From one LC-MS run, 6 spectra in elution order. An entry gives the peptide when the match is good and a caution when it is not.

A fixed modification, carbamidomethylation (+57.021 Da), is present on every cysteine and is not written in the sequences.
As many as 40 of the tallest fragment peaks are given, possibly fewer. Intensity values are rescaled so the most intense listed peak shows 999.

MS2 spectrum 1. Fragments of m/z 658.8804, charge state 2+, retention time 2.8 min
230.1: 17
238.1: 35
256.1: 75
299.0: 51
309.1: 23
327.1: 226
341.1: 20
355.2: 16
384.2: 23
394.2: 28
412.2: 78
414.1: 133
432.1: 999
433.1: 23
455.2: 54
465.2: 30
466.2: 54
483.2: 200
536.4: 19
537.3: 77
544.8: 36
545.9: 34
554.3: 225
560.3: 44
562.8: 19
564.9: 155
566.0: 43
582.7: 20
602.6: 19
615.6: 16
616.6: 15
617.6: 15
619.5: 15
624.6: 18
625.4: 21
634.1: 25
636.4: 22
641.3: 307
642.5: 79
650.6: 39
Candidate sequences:
#1 LSNVSLTGLGTVR | 50%
#2 VGAALAAGCTVVVK at M+1 | 5%
The evidence is split between these peptides.
Peak identities, assuming the first:
- y4, 432.1
- b5-H2O, 483.2
- b4, 414.1
- y2-H2O, 256.1
- y4 iso1, 433.1

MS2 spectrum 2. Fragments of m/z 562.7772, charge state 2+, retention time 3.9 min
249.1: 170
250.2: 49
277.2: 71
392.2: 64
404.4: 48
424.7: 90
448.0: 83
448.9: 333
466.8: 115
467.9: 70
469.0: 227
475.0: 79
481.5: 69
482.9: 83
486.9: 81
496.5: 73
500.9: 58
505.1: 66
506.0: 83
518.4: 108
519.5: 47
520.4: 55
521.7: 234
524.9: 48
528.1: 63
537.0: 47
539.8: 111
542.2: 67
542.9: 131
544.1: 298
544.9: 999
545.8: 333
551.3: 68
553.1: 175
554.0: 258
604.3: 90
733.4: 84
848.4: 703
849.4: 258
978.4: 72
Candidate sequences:
#1 YLDEAEKEK | 99%
Peak identities:
- y7, 848.4
- prec-H2O++, 554.0
- b7, 849.4
- a2, 249.1
- y5, 604.3
- y7++, 424.7
- y6, 733.4
- b8, 978.4
- b2, 277.2
- b3, 392.2
- y3, 404.4

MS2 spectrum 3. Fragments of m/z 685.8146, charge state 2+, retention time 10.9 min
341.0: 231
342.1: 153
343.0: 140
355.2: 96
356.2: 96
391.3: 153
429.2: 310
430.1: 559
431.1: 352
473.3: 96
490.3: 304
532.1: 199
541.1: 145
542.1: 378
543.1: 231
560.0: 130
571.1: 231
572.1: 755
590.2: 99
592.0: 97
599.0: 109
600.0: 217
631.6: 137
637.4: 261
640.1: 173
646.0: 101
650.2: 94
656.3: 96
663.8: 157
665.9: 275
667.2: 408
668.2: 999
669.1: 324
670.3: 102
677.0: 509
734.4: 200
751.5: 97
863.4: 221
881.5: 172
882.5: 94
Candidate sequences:
#1 LNYVFNEGEANT | 90%
Peak identities:
- prec-H2O++, 677.0
- b4, 490.3
- b5, 637.4
- y8-H2O or b7-NH3, 863.4
- y7, 734.4
- y8, 881.5
- b3, 391.3
- b6, 751.5
- b4-NH3, 473.3
- y8 iso1, 882.5

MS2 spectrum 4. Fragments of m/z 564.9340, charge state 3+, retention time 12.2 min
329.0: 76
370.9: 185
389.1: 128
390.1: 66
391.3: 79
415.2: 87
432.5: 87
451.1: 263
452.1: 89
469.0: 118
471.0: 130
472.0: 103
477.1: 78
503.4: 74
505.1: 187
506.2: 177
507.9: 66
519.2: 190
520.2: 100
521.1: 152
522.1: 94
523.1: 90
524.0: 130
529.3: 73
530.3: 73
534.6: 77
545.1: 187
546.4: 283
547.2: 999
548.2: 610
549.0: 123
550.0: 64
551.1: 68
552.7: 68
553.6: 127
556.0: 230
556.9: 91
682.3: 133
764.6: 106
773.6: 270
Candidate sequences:
#1 NSESGYILFYQSRE | 90%
Peak identities:
- b13++, 773.6
- y4, 519.2
- y5, 682.3
- y3, 391.3

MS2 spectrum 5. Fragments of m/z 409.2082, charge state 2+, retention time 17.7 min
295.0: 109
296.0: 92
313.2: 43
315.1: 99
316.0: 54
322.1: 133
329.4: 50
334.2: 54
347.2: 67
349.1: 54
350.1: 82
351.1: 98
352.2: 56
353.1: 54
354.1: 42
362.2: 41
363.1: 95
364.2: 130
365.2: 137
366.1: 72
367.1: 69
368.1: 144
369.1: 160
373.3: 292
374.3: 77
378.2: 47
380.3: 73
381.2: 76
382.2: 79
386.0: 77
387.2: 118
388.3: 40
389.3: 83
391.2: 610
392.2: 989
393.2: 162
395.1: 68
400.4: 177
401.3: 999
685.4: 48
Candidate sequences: unassigned

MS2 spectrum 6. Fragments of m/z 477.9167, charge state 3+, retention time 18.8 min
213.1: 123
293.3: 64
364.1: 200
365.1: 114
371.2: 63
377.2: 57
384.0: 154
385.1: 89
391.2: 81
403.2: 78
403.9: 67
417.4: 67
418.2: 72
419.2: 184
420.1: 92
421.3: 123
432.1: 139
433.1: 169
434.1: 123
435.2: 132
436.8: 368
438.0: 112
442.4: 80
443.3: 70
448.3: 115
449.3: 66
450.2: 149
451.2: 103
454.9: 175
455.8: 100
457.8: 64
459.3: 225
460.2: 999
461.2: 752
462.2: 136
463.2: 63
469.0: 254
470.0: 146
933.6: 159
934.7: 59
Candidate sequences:
#1 KVPAHMPHMIDR | 50%
Peak identities:
- y7++ or b8++, 450.2
- y3, 403.2

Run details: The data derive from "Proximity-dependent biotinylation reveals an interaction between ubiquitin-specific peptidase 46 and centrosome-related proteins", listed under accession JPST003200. Material from Mus musculus was analysed. Conditions of this sample: strain: Neuro2a; material: cells; treatment: biotin; extract: streptavidin pull-down, SDS-PAGE gel slice, in-gel trypsin digest; method: nanoLC C18, LTQ-Orbitrap Velos Pro, data-dependent CID. Proteolytic enzyme: trypsin. Fragment m/z values are accurate only to about 0.5.